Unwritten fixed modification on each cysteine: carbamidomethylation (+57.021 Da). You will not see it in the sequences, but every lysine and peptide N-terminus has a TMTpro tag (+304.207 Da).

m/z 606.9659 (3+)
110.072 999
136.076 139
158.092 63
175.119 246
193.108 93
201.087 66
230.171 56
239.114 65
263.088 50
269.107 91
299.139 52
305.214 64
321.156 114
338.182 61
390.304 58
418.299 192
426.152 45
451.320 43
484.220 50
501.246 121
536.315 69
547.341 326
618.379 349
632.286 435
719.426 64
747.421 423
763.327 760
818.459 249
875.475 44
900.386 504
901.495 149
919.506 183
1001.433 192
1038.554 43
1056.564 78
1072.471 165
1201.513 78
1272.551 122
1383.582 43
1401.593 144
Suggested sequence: LEAEATHMMYYR 99%
PTMs: only the fixed ones
Chemical formula: C74[13C]7H124N18[15N]2O23S2
Bonds covered: 11 of 11
Protein's organism: Python bivittatus
Annotated peaks:
| m/z | ion |
|---|---|
| 110.07 | imm. H |
| 763.33 | y5+ |
| 900.39 | y6+ |
| 632.29 | y4+ |
| 747.42 | b4+ |
| 618.38 | b3+ |
| 547.34 | b2+ |
| 818.46 | b5+ |
| 175.12 | y1+ |
| 1001.43 | y7+ |
| 418.30 | b1+ |
| 919.51 | b6+ |
| 1072.47 | y8+ |
| 901.50 | b6-H2O+ |
| 1401.59 | y11+ |
| 136.08 | imm. Y |
| 1272.55 | y10+ |
| 501.25 | y3+ |
| 321.16 | y2-NH3+ |
| 269.11 | int. HM |
| 1056.56 | b7+ |
| 1201.51 | y9+ |
| 201.09 | int. EA |
| 239.11 | int. TH |
| 719.43 | a4+ |
| 305.21 | cleaved tag |
| 158.09 | y1-NH3+ |
| 338.18 | y2+ |
| 390.30 | a1+ |
| 484.22 | y3-NH3+ |
| 263.09 | int. MM |
| 426.15 | int. MMY |
| 1038.55 | b7-H2O+ |
| 1383.58 | y11-H2O+ |

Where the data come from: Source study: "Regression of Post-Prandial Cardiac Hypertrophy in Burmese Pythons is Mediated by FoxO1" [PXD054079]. The analysed material came from Python bivittatus. Protease for the digest: trypsin. Instrument for these spectra: Q Exactive HF-X. Where isotope peaks gave a fragment's charge, it was converted to its singly charged m/z.